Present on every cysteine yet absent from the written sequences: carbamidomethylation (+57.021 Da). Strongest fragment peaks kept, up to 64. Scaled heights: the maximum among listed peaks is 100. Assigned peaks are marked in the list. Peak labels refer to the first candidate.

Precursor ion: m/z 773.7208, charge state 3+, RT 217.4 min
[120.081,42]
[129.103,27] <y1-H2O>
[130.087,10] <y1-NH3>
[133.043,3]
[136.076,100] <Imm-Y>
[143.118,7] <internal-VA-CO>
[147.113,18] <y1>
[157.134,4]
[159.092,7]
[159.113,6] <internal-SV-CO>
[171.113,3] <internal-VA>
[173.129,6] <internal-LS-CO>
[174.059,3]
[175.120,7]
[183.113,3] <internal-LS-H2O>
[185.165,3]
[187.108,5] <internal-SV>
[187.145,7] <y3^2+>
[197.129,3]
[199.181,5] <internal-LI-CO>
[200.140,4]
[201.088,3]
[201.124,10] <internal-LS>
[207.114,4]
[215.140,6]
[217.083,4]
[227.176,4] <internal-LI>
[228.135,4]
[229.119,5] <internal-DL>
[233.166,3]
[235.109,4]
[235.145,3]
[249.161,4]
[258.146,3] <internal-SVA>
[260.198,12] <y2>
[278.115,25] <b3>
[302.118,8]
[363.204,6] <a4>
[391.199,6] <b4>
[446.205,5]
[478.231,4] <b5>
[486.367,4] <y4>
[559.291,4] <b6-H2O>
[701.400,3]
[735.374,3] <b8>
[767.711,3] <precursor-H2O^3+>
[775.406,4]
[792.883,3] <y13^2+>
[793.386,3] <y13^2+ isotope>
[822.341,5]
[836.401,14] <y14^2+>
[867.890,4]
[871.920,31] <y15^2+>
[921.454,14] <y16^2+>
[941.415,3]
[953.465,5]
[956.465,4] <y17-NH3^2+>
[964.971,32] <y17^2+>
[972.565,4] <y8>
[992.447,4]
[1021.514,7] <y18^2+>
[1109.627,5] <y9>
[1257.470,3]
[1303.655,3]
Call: GGYLSVASDDNMHEIEDLIIK
Match probability: 99%
Other contenders: none close
Mass error: +13.2 ppm
Matched intensity: 72%
Cleavages seen: 12 of 20
Protein: Glucose-methanol-choline oxidoreductase N-terminal domain-containing protein (101741674, A0A8R2R0S0)
Residues: 200-220
Protein's organism: Bombyx mori

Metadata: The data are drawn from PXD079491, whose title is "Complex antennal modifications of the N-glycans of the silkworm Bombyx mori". The sample was obtained from Bombyx mori. The sample: extract: HILIC glycopeptide enrichment, trypsin in-solution digest. The enzyme used for digestion was trypsin. Instrument used: Q Exactive HF. Fragmentation used: HCD.